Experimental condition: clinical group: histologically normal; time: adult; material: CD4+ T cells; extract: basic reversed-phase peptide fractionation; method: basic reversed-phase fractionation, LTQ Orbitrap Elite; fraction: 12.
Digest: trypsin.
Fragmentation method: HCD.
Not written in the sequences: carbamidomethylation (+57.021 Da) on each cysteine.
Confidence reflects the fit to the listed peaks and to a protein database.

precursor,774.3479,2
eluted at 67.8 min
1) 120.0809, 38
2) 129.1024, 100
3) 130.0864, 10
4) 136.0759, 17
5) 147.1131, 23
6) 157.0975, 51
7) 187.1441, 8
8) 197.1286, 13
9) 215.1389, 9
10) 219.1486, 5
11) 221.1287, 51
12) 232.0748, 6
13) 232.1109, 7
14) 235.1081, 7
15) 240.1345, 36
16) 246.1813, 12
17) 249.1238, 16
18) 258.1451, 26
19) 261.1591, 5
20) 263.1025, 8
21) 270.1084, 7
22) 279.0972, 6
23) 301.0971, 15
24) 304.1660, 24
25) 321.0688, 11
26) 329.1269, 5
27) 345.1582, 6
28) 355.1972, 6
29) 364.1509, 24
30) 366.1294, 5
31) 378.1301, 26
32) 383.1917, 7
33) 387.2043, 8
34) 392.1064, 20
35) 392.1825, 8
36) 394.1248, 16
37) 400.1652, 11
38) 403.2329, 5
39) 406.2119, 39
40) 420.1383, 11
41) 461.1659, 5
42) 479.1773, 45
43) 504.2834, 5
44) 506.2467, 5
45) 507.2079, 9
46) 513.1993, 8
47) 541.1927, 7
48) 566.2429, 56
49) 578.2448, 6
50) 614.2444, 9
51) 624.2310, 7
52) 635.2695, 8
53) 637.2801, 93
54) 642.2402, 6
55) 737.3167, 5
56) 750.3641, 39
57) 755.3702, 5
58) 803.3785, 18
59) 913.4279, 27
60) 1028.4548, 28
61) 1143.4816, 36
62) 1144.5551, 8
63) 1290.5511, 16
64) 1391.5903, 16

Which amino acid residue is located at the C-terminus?
Lysine, K.

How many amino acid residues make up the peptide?
12 residues in total.

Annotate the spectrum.
120.0809 = F immonium, 129.1024 = a1+, 130.0864 = y1-NH3+, 136.0759 = Y immonium, 147.1131 = y1+, 157.0975 = b1+, 221.1287 = int TF-CO, 232.0748 = int AC, 235.1081 = int FD-CO, 240.1345 = b2-H2O+, 246.1813 = y2+, 249.1238 = int TF, 258.1451 = b2+, 263.1025 = int FD, 279.0972 = int DY, 321.0688 = int CC, 345.1582 = int IAC, 364.1509 = int TFD, 378.1301 = int FDD, 387.2043 = b3-H2O+, 392.1064 = int ACC, 392.1825 = int DYI, 394.1248 = int DDY, 406.2119 = y3+, 420.1383 = int CCV, 479.1773 = int TFDD, 507.2079 = int DDYI, 541.1927 = int FDDY, 566.2429 = y4+, 635.2695 = b5+, 637.2801 = y5+, 750.3641 = y6+, 913.4279 = y7+, 1028.4548 = y8+, 1143.4816 = y9+, 1290.5511 = y10+, 1391.5903 = y11+

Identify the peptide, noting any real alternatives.
1. (+43.01)-ITFDDYIACCVK, firm, 99%

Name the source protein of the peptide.
Sorcin (SRI, P30626), residues 154 to 165.

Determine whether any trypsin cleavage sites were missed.
None present.

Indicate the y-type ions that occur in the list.
y1, y2, y3, y4, y5, y6, y7, y8, y9, y10 and y11.

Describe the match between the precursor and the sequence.
With a calculated m/z of 774.3471, the error comes to +1.1 ppm.